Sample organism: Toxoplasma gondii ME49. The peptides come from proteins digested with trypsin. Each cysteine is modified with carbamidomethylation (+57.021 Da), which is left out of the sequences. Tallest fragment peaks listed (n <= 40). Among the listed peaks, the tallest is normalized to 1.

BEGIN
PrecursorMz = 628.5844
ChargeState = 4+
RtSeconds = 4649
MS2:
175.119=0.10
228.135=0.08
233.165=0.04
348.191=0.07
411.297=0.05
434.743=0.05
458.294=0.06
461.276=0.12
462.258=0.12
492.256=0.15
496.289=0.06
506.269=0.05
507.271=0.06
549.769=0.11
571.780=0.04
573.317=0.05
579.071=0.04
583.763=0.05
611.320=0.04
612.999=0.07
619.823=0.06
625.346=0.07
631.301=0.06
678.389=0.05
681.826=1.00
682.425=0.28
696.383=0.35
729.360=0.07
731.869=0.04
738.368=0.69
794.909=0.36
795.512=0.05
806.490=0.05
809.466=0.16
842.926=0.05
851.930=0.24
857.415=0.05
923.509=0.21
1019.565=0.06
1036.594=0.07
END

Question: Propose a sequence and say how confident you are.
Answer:
1. FGHLGLAINLITYDDRFNLYR	confident

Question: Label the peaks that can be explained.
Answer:
175.119 → y(1)+
228.135 → int. IN
434.743 → y(6)++
462.258 → b(9)++
492.256 → y(7)++
549.769 → y(8)++
625.346 → b(6)+
631.301 → y(9)++
681.826 → y(10)++
696.383 → b(7)+
729.360 → y(11)-H2O++
738.368 → y(11)++
794.909 → y(12)++
809.466 → b(8)+
842.926 → y(13)-H2O++
851.930 → y(13)++
923.509 → b(9)+
1019.565 → b(10)-NH3+
1036.594 → b(10)+

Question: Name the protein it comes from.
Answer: RNA helicase (DDX6, A0A125YUU4), residues 433 to 453.